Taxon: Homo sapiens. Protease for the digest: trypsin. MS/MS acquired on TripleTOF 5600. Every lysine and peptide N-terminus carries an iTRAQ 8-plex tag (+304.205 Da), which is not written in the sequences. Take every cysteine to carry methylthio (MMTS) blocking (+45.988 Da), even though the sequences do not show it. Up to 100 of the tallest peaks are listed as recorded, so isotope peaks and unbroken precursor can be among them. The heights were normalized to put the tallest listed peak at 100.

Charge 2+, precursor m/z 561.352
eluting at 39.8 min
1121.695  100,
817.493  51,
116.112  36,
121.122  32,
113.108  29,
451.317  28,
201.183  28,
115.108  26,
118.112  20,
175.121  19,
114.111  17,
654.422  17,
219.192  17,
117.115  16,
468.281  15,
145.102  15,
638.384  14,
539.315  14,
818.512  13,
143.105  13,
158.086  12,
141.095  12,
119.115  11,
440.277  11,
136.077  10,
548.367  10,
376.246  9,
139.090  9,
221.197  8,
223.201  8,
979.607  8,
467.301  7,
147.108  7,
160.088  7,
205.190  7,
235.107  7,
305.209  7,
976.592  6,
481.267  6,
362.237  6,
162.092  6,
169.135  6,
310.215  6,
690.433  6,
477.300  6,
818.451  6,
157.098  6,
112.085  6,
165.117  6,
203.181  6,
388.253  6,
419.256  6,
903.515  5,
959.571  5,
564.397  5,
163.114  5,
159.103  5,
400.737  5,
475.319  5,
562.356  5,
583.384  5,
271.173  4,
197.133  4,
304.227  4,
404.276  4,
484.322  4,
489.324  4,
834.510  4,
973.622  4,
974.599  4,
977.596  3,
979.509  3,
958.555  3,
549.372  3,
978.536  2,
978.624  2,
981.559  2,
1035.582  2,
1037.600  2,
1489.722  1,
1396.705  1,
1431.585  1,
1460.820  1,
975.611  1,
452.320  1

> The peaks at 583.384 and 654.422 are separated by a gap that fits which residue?
The difference is 71.038, which corresponds to alanine (A), residue mass 71.037.

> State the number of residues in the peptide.
A total of 7 residues.

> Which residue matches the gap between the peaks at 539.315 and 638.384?
The spacing of 99.069 matches valine (V), whose residue mass is 99.068.

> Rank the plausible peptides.
- YAVPVLR [95%]

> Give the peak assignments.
{"175.121": "y1", "484.322": "y4", "583.384": "y5", "654.422": "y6", "468.281": "b1", "539.315": "b2", "638.384": "b3", "834.510": "b5", "271.173": "y2-NH3", "467.301": "y4-NH3", "440.277": "a1", "136.077": "Imm-Y", "113.108": "reporter", "114.111": "reporter", "115.108": "reporter", "116.112": "reporter", "117.115": "reporter", "118.112": "reporter", "119.115": "reporter", "121.122": "reporter"}

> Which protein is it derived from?
Protein disulfide-isomerase A5 (PDIA5, Q14554), residues 364 to 370.

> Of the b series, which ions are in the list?
b1, b2, b3 and b5.